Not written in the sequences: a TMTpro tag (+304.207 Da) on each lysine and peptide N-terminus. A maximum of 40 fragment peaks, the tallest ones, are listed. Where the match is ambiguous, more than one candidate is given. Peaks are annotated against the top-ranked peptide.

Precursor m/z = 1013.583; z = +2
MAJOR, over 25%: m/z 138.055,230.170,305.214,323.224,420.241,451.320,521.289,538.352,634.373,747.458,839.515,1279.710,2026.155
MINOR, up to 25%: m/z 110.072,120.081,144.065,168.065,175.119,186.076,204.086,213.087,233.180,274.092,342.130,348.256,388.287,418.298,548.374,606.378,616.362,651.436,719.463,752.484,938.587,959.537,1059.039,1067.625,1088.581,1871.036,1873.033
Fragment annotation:
213.087  int PD
305.214  intact tag
342.130  int PDE
420.241  b1
451.320  y1
521.289  b2
538.352  y2
606.378  a3
616.362  b3-H2O
634.373  b3
651.436  y3
719.463  a4
747.458  b4
752.484  y4
839.515  y5
938.587  y6
959.537  b6
1067.625  y7
1088.581  b7
1279.710  y9
2026.155  precursor
Hits:
- DTLLPDEVSTLSK, 99%
Modifications: only the fixed ones | Chemical formula: C77[13C]14H154N16[15N]4O30 | Calculated monoisotopic mass: 2025.1491 Da | Intensity explained: 70% | Backbone bonds with an ion: 11 of 12 | Source protein: Reticulon-4 (RTN4, Q9NQC3) | Stretches of unproven order: P5-D6

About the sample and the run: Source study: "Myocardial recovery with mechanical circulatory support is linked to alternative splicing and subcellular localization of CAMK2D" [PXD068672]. The sample was obtained from Homo sapiens. Digestion: trypsin. Measured on Q Exactive HF-X. Note that fragments of known charge are reported as if singly charged.